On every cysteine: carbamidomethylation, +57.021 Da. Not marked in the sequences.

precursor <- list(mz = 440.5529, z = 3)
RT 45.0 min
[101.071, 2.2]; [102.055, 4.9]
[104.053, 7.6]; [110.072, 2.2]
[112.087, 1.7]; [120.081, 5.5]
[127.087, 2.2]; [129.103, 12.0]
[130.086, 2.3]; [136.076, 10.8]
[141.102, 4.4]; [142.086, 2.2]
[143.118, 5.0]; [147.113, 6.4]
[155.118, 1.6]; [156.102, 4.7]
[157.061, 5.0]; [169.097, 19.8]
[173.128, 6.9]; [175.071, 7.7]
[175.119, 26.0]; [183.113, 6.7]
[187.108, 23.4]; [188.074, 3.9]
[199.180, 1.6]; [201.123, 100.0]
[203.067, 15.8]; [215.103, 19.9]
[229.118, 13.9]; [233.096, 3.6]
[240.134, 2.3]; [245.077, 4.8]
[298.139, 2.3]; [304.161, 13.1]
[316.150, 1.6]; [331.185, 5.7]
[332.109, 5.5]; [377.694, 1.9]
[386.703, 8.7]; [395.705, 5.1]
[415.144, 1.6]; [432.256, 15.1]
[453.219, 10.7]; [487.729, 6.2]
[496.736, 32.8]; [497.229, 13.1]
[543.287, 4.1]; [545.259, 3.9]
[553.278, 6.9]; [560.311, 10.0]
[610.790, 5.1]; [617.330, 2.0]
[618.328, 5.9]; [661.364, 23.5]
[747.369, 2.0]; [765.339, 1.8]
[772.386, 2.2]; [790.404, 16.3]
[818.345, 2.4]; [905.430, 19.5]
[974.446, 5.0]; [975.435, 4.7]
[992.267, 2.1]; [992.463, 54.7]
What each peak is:
- 175.119: y1 +R
- 304.161: y2 +E
- 432.256: y3 +K
- 560.311: y4 +Q
- 661.364: y5 +T
- 331.185: y5++
- 790.404: y6 +E
- 395.705: y6++
- 905.430: y7 +D
- 453.219: y7++
- 992.463: y8 +S
- 496.736: y8++
- 553.278: y9++ +I
- 610.790: y10++ +D
- 215.103: b2 +VD
- 543.287: y4-NH3
- 386.703: y6-H2O++
- 974.446: y8-H2O
- 975.435: y8-NH3
- 487.729: y8-H2O++
- 187.108: a2
- 173.128: internal-IS-CO
- 175.071: internal-SD-CO
- 183.113: internal-IS-H2O
- 201.123: internal-IS
- 203.067: internal-SD
- 229.118: internal-DI
- 245.077: internal-DE
- 298.139: internal-DIS-H2O
- 316.150: internal-DIS
- 332.109: internal-SDE
- 101.071: imm Q
- 102.055: imm E
- 112.087: imm R-NH3
Interpretation: VDISDETQKER
Chance of being right: 99%
Molecular formula: C53H90N16O23 | Error: +0.3 ppm | Explained intensity: 78% | Backbone bonds with an ion: 10 of 10 | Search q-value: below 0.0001 | Residues whose order the peaks leave open: none

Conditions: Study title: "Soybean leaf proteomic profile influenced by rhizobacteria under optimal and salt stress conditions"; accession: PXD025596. Material from Glycine max was analysed. Digested with trypsin. Recorded on Q Exactive HF.